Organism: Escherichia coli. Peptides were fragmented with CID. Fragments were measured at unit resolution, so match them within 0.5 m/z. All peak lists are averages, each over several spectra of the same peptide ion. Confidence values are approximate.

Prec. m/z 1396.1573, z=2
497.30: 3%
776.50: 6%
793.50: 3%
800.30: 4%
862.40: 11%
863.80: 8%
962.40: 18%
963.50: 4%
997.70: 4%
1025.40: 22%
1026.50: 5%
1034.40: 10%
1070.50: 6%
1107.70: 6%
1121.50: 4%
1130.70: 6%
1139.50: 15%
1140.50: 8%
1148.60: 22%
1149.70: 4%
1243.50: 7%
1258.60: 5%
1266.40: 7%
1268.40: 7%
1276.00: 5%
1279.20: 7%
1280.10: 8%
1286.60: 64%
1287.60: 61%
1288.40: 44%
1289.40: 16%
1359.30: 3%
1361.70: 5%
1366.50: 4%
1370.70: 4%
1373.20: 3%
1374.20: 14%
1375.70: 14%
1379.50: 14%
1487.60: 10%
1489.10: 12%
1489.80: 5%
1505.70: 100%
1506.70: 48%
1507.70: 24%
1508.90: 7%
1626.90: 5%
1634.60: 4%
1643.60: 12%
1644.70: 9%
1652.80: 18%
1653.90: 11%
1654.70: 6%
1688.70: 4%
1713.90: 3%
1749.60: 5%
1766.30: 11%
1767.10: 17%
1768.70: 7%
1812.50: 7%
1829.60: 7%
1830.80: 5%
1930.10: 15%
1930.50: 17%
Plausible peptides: {"TDTFLFHYNFPPYSVGETGMVGSPK": 0.90}
Formula: C130H183N29O38S; Monoisotopic mass: 2790.3000 Da; Share of listed intensity explained: 57%; Cleavages seen: 9 of 24
Ion assignments: 776.50 -> y8; 962.40 -> y10; 1148.60 -> y12; 1505.70 -> y15; 1652.80 -> y16; 1034.40 -> y19^2+; 1107.70 -> y20^2+; 862.40 -> b7; 1025.40 -> b8; 1139.50 -> b9; 1286.60 -> b10; 1643.60 -> b13; 1279.20 -> y23-H2O^2+; 1121.50 -> b9-H2O; 1366.50 -> b11-NH3; 1258.60 -> a10; 963.50 -> y10 iso1; 1026.50 -> b8 iso1; 1140.50 -> b9 iso1; 1149.70 -> y12 iso1; 1287.60 -> b10 iso1; 1506.70 -> y15 iso1; 1644.70 -> b13 iso1; 1653.90 -> y16 iso1